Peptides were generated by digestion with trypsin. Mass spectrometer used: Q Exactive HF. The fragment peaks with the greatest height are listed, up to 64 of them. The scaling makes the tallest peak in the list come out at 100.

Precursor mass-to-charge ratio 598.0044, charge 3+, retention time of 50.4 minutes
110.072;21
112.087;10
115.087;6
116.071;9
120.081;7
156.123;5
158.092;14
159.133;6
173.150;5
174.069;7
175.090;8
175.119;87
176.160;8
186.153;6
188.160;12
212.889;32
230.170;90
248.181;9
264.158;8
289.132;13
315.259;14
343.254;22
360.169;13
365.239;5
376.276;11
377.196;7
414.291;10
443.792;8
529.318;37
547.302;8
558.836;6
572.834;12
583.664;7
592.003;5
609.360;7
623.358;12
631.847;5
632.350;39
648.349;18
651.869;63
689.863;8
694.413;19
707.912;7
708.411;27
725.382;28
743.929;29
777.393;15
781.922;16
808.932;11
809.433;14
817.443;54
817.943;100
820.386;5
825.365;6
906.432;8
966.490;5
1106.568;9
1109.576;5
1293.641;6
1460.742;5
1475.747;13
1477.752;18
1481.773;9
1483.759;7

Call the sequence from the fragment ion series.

Neutral mass 1790.991 Da (precursor m/z 598.0044, 3+).

Reading from the C-terminal end, the y series starts at water plus a proton (19.018):
y1 175.119: +156.101 = R
y3 377.196: +202.077 = a gap that could be A + M, or C + V, or D + S, or T + T
y5 547.302: +170.106 = a gap that could be A + V, or G + L/I
y6 648.349: +101.047 = T
y7 777.393: +129.044 = E
y8 906.432: +129.039 = E
Gap from the last y ion to MH+: 885.57 = a gap, not read here

From a start of one proton (1.007), the b ions read from the N-terminal end:
b1 343.254: +342.247 = L/I with the terminal +229.16
b2 414.291: +71.037 = A
b3 529.318: +115.027 = D

From b 529.318, y 906.432 and the neutral mass: 357.26 = K(+229.16)

That gives [TMT6plex]-LADK[TMT6plex]EET<gap 170.106><gap 202.077>R; these steps do not settle the rest. Any L could be I.

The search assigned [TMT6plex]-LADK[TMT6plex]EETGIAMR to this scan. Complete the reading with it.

170.106: GI, 170.106 by calculation
202.077: AM, 202.078 by calculation
Its calculated mass is 1790.997 Da, and the precursor gives 1790.991.

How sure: 0.99
Labelled peaks:
- immonium R-NH3, 112.087
- y_1-NH3+, 158.092
- y_1+, 175.119
- intact tag, 230.170
- y_2-NH3+, 289.132
- a_1+, 315.259
- b_1+, 343.254
- y_3-NH3+, 360.169
- y_3+, 377.196
- b_2+, 414.291
- b_4++, 443.792
- b_3+, 529.318
- y_5+, 547.302
- b_6++, 572.834
- precursor-H2O+++, 592.003
- b_7++, 623.358
- y_9++, 632.350
- y_6+, 648.349
- b_8++, 651.869
- y_10++, 689.863
- b_9++, 708.411
- y_11++, 725.382
- b_10++, 743.929
- y_7+, 777.393
- y_8+, 906.432